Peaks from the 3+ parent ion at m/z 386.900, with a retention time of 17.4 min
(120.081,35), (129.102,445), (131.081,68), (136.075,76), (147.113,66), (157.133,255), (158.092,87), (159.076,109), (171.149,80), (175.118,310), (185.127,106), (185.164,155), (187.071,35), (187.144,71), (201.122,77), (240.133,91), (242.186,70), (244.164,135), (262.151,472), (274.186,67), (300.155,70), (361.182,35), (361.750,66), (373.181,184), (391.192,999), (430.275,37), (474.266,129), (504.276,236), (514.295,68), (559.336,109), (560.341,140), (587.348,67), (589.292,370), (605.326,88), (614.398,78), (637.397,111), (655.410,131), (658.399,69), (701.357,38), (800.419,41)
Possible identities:
#1 IKVVNTLESR | 99%
Elemental formula: C50H91N15O16
Annotated peaks: 158.09 (y1-NH3) | 175.12 (y1) | 242.19 (b2) | 262.15 (y2) | 373.18 (y3-H2O) | 391.19 (y3) | 504.28 (y4) | 514.30 (y9-H2O^2) | 605.33 (y5) | 637.40 (b6-H2O) | 655.41 (b6) | 701.36 (y6-H2O) | 800.42 (y7-H2O)

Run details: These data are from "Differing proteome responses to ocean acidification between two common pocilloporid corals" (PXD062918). Sample source (organism): Stylophora pistillata. Digestion protease: trypsin. Fragmentation method: HCD.